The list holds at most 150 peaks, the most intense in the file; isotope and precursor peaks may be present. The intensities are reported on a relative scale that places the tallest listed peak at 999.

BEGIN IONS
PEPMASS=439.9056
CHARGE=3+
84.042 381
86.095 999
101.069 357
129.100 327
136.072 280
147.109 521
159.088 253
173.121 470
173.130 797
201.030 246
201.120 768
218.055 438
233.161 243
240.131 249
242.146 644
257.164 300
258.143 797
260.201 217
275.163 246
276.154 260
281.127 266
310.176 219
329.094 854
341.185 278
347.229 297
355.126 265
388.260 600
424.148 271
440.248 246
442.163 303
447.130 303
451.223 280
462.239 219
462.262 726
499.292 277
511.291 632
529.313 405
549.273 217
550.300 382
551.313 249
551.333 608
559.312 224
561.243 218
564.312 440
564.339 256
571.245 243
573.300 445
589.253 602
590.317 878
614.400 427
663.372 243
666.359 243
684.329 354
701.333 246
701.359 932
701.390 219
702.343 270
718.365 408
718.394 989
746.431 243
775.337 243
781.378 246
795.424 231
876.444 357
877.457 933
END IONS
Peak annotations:
- 86.095: imm(L/I)
- 173.130: a2
- 201.120: b2
- 260.201: y2
- 347.229: y3
- 462.262: y4
- 511.291: b5-H2O
- 550.300: y10-H2O++
- 573.300: y5-NH3
- 590.317: y5
- 701.359: y6-NH3
- 718.365: y6
- 876.444: y8
Putative peptide: SIIQSAQQDSIK (confident, 99%)
Chemical formula: C55H96N16O21
Calculated mass: 1316.6936 Da
Mass error: +1.0 ppm
Explained intensity: 29%
Protein: Stalled ribosome sensor GCN1 (GCN1, Q92616)
Position in protein: 777-788
Organism: Homo sapiens

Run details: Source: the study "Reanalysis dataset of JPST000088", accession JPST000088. Biological source: Homo sapiens. Proteins were subjected to digestion with trypsin. Data acquired on TripleTOF 5600.